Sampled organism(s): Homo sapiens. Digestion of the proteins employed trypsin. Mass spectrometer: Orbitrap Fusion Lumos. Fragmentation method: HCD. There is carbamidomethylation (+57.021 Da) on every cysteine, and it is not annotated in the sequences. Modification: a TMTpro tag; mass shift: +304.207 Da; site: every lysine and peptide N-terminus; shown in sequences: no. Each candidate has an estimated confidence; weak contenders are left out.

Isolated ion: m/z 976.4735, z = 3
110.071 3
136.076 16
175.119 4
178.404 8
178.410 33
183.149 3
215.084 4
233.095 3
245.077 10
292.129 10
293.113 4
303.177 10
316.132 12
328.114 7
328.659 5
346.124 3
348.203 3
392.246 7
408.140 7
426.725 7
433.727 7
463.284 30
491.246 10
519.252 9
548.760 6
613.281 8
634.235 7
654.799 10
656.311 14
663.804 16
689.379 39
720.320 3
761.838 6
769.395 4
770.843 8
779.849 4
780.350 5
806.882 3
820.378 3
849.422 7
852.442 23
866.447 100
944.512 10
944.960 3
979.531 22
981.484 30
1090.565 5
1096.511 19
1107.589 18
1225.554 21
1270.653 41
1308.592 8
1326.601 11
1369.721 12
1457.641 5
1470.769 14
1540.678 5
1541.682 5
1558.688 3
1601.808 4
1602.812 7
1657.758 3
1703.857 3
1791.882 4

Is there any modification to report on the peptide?
Nope.

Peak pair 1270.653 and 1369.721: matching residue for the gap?
The match is valine (V): gap 99.068, residue mass 99.068.

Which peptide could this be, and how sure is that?
SAPEYEDETMTVYQIPIHSEQR
P(correct): 99%

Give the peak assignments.
110.071  H immonium
136.076  Y immonium
175.119  y1
215.084  TM-H2O internal
233.095  TM internal
245.077  ED internal
292.129  YQ internal
293.113  EY internal
303.177  y2
328.114  DET-H2O internal
328.659  y5^2
346.124  DET internal
348.203  PIH internal
392.246  b1
408.140  YED internal
433.727  y7^2
463.284  b2
519.252  y4
634.235  PEYED internal
656.311  y5
689.379  b4
769.395  y6
849.422  y7-NH3
852.442  b5
866.447  y7
979.531  y8
981.484  b6
1090.565  y9-NH3
1096.511  b7
1107.589  y9
1225.554  b8
1270.653  y10
1308.592  b9-H2O
1326.601  b9
1369.721  y11
1457.641  b10
1470.769  y12
1540.678  b11-H2O
1541.682  b11-H2O+i
1558.688  b11
1601.808  y13
1602.812  y13+i
1657.758  b12

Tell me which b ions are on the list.
b1, b2, b4, b5, b6, b7, b8, b9, b10, b11 and b12.